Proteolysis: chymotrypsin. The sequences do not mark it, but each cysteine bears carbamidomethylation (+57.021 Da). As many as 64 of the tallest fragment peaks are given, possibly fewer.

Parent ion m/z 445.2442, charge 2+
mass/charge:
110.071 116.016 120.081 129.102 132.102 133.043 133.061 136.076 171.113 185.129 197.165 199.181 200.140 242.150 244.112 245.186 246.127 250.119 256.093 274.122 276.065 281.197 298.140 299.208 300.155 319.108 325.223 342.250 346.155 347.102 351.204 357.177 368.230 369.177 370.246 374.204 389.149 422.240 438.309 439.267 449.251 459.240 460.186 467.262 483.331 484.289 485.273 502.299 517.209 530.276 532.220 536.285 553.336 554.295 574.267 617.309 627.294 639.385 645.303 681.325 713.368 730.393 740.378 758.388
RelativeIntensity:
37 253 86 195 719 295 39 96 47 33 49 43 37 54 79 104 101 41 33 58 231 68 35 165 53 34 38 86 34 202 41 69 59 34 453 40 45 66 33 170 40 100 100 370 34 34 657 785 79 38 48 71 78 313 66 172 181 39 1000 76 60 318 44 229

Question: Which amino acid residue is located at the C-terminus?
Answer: That is leucine or isoleucine (L/I).

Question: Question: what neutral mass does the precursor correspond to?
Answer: M = (m/z − 1.00728) × 2 = 888.474 Da.

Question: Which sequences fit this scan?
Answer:
* KGLADCLI (high)

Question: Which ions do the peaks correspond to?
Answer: 132.10 [y1], 133.04 [Imm-C(cam)], 171.11 [internal GL], 185.13 [internal LA], 242.15 [internal GLA], 245.19 [y2], 246.13 [internal CL-CO], 274.12 [internal CL], 276.07 [internal DC], 281.20 [b3-H2O], 299.21 [b3], 300.16 [internal LAD], 342.25 [a4], 347.10 [internal ADC], 357.18 [internal GLAD], 370.25 [b4], 389.15 [internal DCL], 460.19 [internal LADC], 467.26 [b5-H2O], 485.27 [b5], 617.31 [a6], 627.29 [b6-H2O], 645.30 [b6], 730.39 [a7], 740.38 [b7-H2O], 758.39 [b7]